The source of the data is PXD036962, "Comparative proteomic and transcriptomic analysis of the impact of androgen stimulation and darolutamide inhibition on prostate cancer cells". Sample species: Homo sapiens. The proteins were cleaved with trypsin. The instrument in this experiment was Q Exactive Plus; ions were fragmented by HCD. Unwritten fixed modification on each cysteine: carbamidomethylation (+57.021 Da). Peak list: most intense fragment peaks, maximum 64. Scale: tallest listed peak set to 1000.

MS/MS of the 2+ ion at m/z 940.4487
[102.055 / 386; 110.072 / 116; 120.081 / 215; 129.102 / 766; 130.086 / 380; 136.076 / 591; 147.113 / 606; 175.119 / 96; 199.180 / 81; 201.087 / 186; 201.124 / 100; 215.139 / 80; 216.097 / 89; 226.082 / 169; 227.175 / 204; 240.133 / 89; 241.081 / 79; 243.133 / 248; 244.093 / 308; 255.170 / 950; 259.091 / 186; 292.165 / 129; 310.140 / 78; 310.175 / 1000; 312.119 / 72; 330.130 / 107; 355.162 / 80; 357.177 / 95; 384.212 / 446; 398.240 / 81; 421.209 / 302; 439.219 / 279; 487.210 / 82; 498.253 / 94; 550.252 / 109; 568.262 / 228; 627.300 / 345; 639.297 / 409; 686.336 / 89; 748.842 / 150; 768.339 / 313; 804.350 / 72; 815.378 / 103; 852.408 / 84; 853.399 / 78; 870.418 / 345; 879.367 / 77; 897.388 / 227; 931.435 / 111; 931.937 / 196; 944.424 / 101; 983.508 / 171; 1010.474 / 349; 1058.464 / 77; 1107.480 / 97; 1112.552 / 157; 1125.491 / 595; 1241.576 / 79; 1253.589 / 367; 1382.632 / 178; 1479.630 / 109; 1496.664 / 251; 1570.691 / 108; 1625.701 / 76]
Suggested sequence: (fo)-ILENEKDLEEAEEYK
Estimated confidence: good
Runners-up: none close
Precursor error: +5.0 ppm; Explained intensity: 90%; Backbone bonds with an ion: 13 of 14; Protein: Tubulin-specific chaperone A (TBCA, O75347); Species: Homo sapiens; Precursor neutral mass: 1878.883 Da; Residues the ladder does not order: I1-L2
Fragment assignments: 102.055 = Imm-E, 129.102 = y1-H2O, 130.086 = y1-NH3, 136.076 = Imm-Y, 147.113 = y1, 201.087 = int(EA), 215.139 = int(LE-CO), 216.097 = int(EN-CO), 226.082 = int(EN-H2O), 227.175 = a2, 241.081 = int(EE-H2O), 243.133 = int(LE), 244.093 = int(EN), 255.170 = b2, 259.091 = int(EE), 292.165 = y2-H2O, 310.175 = y2, 312.119 = int(EEA-H2O), 330.130 = int(EEA), 357.177 = int(LEN), 384.212 = b3, 421.209 = y3-H2O, 439.219 = y3, 498.253 = b4, 550.252 = y4-H2O, 568.262 = y4, 627.300 = b5, 639.297 = y5, 748.842 = y12(2+), 768.339 = y6, 804.350 = y13-H2O(2+), 852.408 = b7-H2O, 853.399 = b7-NH3, 870.418 = b7, 879.367 = y7-H2O, 897.388 = y7, 931.435 = precursor-H2O(2+), 931.937 = precursor-NH3(2+), 983.508 = b8, 1010.474 = y8, 1107.480 = y9-H2O, 1112.552 = b9, 1125.491 = y9, 1241.576 = b10, 1253.589 = y10, 1382.632 = y11, 1479.630 = y12-NH3, 1496.664 = y12, 1570.691 = b13, 1625.701 = y13